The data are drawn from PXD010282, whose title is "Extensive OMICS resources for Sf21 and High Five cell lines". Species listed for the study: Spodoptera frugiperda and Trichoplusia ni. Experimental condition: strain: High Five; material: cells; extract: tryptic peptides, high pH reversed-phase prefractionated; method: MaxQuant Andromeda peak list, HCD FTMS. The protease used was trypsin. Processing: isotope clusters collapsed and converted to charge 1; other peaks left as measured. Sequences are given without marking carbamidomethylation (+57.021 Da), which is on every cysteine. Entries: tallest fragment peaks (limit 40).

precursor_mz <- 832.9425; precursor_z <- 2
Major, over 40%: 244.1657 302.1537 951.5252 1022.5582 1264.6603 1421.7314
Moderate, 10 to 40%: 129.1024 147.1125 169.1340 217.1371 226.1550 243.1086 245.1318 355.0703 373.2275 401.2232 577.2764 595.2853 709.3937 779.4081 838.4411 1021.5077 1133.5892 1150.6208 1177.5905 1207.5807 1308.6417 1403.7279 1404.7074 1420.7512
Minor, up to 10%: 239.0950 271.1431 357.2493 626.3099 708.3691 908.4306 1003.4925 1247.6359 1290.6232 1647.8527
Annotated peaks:
- 129.10: y1-H2O
- 147.11: y1
- 217.14: a2
- 226.16: y2-H2O
- 243.11: int. NQ
- 244.17: y2
- 245.13: b2
- 302.15: b3
- 357.25: y3
- 373.23: a4
- 401.22: b4
- 595.29: b11-H2O++
- 709.39: y6
- 838.44: y7
- 951.53: y8
- 1022.56: y9
- 1133.59: y10-NH3
- 1150.62: y10
- 1207.58: b11
- 1247.64: y11-NH3
- 1264.66: y11
- 1290.62: b12-H2O
- 1308.64: b12
- 1404.71: b13-NH3
- 1420.75: y13
- 1421.73: b13
Ranked matches:
- LMGVNQAIEHNTLPK | high
Modifications: none; Formula: C72H121N21O22S; Calculated monoisotopic mass: 1663.8716 Da; Explained intensity: 83%; Protein's organism: Trichoplusia ni; Precursor neutral mass: 1663.870 Da; Stretches of unproven order: L1-M2, H10-N11